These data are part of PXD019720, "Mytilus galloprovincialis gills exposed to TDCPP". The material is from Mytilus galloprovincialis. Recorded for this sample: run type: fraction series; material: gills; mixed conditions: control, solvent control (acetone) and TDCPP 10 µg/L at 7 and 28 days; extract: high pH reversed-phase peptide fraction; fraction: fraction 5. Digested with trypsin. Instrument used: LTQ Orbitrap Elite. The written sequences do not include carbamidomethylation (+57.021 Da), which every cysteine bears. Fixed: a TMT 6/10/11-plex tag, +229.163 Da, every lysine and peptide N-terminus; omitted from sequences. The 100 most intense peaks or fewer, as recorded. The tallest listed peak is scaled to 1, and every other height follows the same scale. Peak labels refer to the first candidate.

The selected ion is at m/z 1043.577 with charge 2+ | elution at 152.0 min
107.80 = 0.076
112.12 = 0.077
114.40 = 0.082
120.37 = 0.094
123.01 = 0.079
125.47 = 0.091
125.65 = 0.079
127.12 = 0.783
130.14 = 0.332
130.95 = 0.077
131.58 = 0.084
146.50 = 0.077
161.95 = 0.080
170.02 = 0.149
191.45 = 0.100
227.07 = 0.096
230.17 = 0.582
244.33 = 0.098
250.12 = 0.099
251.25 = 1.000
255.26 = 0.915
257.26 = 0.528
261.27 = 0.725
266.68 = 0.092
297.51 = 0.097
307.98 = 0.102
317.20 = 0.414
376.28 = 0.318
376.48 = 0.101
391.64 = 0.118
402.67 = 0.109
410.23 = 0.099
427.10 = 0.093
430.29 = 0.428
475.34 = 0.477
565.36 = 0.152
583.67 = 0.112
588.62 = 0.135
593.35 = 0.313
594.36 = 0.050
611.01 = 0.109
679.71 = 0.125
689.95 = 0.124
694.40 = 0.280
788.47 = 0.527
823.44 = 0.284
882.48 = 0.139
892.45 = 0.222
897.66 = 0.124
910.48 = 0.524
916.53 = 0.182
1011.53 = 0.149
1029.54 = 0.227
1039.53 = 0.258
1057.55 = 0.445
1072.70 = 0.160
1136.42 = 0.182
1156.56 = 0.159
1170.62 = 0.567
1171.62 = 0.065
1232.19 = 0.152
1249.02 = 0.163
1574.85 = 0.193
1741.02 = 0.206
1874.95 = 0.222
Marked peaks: 376.28 (y1), 475.34 (y2), 788.47 (y5), 916.53 (y6), 317.20 (b1), 430.29 (b2), 593.35 (b3), 694.40 (b4), 823.44 (b5), 910.48 (b6), 1057.55 (b7), 1170.62 (b8), 892.45 (b6-H2O), 1039.53 (b7-H2O), 565.36 (a3), 882.48 (a6), 1029.54 (a7), 230.17 (cleaved tag), 127.12 (reporter), 130.14 (reporter), 594.36 (b3 iso1), 1171.62 (b8 iso1)
Call: SLYTESFIQPTDVK 99%
Modifications: only the fixed ones | Formula: C90[13C]8H154N18[15N]2O29 | Calculated monoisotopic mass: 2085.1400 Da | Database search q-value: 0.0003 | Source protein: Uncharacterized protein (MGAL_10B045587, A0A8B6D2K8) | Protein positions: 276-289 | Protein's organism: Mytilus galloprovincialis | Order not shown by the fragments: P10-D12